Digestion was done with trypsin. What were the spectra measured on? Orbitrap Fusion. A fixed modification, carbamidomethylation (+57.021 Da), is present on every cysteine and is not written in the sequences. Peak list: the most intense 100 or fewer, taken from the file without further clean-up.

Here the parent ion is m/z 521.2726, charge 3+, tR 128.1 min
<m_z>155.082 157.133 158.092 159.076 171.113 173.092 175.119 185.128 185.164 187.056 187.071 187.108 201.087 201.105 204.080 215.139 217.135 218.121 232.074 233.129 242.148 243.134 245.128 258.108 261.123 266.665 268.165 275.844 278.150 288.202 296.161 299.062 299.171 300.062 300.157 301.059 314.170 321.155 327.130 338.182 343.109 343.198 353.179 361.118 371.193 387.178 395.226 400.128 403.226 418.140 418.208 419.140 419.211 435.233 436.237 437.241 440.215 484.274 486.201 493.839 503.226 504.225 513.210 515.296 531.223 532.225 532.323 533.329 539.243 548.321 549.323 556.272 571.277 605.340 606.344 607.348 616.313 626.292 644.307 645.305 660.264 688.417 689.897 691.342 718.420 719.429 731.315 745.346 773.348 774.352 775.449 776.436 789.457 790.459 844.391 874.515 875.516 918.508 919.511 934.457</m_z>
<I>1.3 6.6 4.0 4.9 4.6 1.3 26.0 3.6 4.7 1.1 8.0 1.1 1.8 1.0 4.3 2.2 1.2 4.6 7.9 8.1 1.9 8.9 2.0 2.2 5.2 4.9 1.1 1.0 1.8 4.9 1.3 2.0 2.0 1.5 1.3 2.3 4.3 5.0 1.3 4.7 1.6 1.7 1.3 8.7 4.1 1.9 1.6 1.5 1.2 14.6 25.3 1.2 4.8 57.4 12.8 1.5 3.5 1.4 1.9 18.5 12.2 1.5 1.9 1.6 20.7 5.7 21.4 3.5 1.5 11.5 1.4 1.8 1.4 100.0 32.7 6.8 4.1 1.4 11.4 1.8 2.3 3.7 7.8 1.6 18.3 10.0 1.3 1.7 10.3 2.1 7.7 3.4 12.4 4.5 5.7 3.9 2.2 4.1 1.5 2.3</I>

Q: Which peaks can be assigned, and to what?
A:
- internal AL-CO, 157.133
- y1-NH3, 158.092
- internal EG-CO, 159.076
- internal GI, 171.113
- internal AE-CO, 173.092
- y1, 175.119
- internal AL, 185.128
- internal EG, 187.071
- internal AE, 201.087
- a2, 204.080
- internal LE-CO, 215.139
- y3 2+, 218.121
- b2, 232.074
- internal PY-CO, 233.129
- internal ALG, 242.148
- internal LE, 243.134
- internal AEG, 258.108
- internal PY, 261.123
- internal GIP, 268.165
- internal LEA-H2O, 296.161
- internal EGI, 300.157
- internal LEA, 314.170
- y2-NH3, 321.155
- y2, 338.182
- b3-H2O, 343.109
- b3, 361.118
- internal AEGI, 371.193
- b4-H2O, 400.128
- b4, 418.140
- y3-NH3, 418.208
- b4 13C, 419.140
- y3-NH3 13C, 419.211
- y3, 435.233
- y3 13C, 436.237
- y3 13C2, 437.241
- a5, 503.226
- a5 13C, 504.225
- b5-H2O, 513.210
- b5, 531.223
- b5 13C, 532.225
- y4, 548.321
- y4 13C, 549.323
- y5, 605.340
- y5 13C, 606.344
- y5 13C2, 607.348
- a6, 616.313
- b6-H2O, 626.292
- b6, 644.307
- b6 13C, 645.305
- y6, 718.420
- y6 13C, 719.429
- b7, 773.348
- b7 13C, 774.352
- y7, 789.457
- y7 13C, 790.459
- b8, 844.391
- y8, 918.508
- y8 13C, 919.511

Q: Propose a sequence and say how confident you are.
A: CAEGILEALGIPYR
Confidence in the match: high

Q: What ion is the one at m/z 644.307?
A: It is b6 at m/z 644.307: the first 6 residues (CAEGIL), charge 1+.